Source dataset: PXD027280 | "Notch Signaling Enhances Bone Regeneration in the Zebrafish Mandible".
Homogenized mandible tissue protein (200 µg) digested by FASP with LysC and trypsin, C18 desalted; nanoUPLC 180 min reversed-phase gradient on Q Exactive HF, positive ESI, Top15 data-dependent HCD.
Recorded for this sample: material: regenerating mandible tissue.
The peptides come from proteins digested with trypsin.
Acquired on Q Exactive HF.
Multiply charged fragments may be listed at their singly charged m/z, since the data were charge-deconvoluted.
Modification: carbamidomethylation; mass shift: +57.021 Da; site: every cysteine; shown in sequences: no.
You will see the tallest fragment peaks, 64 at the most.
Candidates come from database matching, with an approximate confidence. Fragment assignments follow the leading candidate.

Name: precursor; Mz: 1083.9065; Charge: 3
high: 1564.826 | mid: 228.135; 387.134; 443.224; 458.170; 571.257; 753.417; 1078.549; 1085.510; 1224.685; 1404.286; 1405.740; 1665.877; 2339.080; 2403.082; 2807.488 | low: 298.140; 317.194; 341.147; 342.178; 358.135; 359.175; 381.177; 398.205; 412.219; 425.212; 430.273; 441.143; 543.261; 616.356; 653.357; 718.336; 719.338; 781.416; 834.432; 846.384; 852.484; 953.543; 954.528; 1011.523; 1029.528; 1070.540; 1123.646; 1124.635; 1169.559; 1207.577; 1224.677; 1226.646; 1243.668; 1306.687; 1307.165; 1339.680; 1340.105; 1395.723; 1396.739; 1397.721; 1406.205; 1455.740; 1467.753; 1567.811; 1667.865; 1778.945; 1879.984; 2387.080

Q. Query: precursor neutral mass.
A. 3248.698 Da, obtained as 3 × (m/z − 1.00728).

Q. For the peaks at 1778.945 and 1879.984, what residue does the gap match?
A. Gap of 101.039 observed, consistent with residue mass 101.048 for threonine (T).

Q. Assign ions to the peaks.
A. 317.194 y3, 430.273 y4, 616.356 y5, 753.417 y6, 852.484 y7, 953.543 y8, 1123.646 y10, 1224.685 y11, 1396.739 y13, 1467.753 y14, 1564.826 y15, 1665.877 y16, 1778.945 y17, 1879.984 y18, 2807.488 y26, 228.135 b2, 342.178 b3, 443.224 b4, 1395.723 y26-NH3 2+, 425.212 b4-H2O, 1078.549 b10-NH3, 1567.811 b14-NH3, 1667.865 b15-H2O, 341.147 internal-PAGD, 412.219 internal-NTPV

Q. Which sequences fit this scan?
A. LNNTPVTNQLQFTLTPAGDTGLTVHWLAAR (0.99)

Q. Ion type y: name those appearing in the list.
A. y3, y4, y5, y6, y7, y8, y10, y11, y13, y14, y15, y16, y17, y18 and y26.

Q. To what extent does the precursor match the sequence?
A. The mass error is +1.1 ppm, as the calculated m/z is 1083.9053.

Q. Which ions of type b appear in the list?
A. b2, b3 and b4.